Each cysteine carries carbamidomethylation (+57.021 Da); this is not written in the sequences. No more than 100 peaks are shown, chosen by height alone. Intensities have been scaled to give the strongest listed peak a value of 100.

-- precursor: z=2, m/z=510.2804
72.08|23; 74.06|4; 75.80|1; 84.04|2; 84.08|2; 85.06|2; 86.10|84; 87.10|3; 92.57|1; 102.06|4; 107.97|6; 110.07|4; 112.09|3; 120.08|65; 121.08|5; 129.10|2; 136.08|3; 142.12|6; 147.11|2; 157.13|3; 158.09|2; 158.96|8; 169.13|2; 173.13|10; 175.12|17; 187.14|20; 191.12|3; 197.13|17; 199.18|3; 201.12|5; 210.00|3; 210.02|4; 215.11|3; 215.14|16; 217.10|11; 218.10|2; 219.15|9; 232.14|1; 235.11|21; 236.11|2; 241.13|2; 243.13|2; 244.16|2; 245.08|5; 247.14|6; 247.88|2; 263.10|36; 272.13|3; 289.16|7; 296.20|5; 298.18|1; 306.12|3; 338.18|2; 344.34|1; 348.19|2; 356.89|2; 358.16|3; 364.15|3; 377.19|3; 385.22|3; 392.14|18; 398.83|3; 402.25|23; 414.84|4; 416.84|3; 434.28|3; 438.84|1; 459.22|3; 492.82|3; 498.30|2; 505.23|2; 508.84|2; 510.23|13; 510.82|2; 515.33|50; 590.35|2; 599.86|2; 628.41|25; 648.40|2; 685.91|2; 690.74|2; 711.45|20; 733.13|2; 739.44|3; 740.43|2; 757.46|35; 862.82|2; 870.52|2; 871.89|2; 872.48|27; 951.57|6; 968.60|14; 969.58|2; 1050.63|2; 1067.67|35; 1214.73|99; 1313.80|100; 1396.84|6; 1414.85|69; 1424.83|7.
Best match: FDEILLNR
ID confidence: 99%
Formula: C46H74N12O14; Bonds covered: 7 of 7; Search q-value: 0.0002; Protein's organism: Nitrososphaera viennensis; Order taken from the database: none
Identified fragments: 84.04 is imm. E-18, 86.10 is imm. L/I, 87.10 is imm. L/I iso1, 102.06 is imm. E, 112.09 is imm. R-17, 120.08 is imm. F, 121.08 is imm. F iso1, 158.09 is y1-17, 175.12 is y1, 215.14 is internal-EI-28, 235.11 is a2, 236.11 is a2 iso1, 243.13 is internal-EI, 245.08 is internal-DE, 263.10 is b2, 272.13 is y2-17, 289.16 is y2, 358.16 is internal-DEI, 364.15 is a3, 385.22 is y3-17, 392.14 is b3, 402.25 is y3, 498.30 is y4-17, 505.23 is b4, 515.33 is y4, 628.41 is y5, 739.44 is y6-18, 740.43 is y6-17, 757.46 is y6, 872.48 is y7

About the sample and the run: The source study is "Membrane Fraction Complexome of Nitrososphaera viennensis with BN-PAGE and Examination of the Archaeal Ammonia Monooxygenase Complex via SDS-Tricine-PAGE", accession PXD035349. Sample: Nitrososphaera viennensis EN76. Sample conditions: strain: EN76; material: membrane fraction; medium: freshwater medium with ammonium chloride and pyruvate; setting: continuous bioreactor culture; extract: n-dodecyl-beta-D-maltoside solubilised membrane proteins, gel bands. The protease used was trypsin. Instrument used: Q Exactive HF. These are deconvoluted peaks, so an ion of higher charge, the precursor included, can appear at its 1+ m/z.